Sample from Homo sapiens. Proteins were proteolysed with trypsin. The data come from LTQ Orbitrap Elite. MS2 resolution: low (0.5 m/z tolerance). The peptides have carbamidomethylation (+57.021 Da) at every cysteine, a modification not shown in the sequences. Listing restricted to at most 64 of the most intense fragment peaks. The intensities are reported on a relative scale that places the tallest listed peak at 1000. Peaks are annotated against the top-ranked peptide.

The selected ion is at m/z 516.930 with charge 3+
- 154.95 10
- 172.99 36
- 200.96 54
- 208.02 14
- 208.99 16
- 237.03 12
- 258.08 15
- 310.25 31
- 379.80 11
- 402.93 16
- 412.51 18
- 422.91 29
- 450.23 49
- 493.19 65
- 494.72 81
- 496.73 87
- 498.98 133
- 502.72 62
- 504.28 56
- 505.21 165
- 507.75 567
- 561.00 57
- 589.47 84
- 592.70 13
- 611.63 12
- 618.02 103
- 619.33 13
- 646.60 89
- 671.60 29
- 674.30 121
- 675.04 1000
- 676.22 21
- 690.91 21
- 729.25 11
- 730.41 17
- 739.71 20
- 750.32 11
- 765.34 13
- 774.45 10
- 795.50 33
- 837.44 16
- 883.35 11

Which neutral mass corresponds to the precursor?
In daltons, 1547.768, from (m/z − 1.00728) × 3.

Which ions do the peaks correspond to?
y7²⁺	310.25
y10²⁺	422.91
y13²⁺	561.00
y14²⁺	589.47
y15²⁺	618.02
y16²⁺	646.60
y17²⁺	675.04
y18²⁺	739.71
b2	200.96
b17²⁺	671.60
y11-H2O²⁺	494.72
b18-H2O²⁺	690.91
a2	172.99
y6-NH3 or b13-H2O²⁺	505.21

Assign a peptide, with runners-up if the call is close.
AEGGGGGGR[Label:13C(6)]PGAPAAGDGK[Label:2H(4)] 0.99